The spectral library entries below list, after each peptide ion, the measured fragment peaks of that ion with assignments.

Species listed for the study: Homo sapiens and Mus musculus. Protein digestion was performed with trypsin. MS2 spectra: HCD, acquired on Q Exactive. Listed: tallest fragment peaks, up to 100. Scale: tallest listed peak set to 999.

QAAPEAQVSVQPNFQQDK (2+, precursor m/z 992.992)
167.916 39
199.108 109 internal-PE-CO
207.779 729
226.556 42
227.103 533 internal-PE
262.143 40 y2
269.203 38
298.140 675 internal-APE
305.042 111
315.168 68 internal-QVS
351.167 53 b4-NH3
372.189 49 y3-H2O
408.189 63
426.198 565 internal-PEAQ
480.209 348 b5-NH3
487.231 44 internal-QPNF
497.260 51
501.229 58 y4-NH3
518.256 88 y4
525.270 183 internal-PEAQV
551.250 303 b6-NH3
594.287 74
665.333 82
679.304 149 b7-NH3
710.994 46
730.322 67
778.373 380 b8-NH3
839.430 46
858.405 58 y7-H2O
859.390 57 y7-NH3
876.421 999 y7
986.469 155 y8-H2O
987.458 443 y8-NH3
1004.480 186 y8
1103.549 107 y9
1190.581 687 y10
1289.649 239 y11
1400.684 56 y12-NH3
1417.695 84 y12
1488.731 77 y13
Estimated probability: 0.99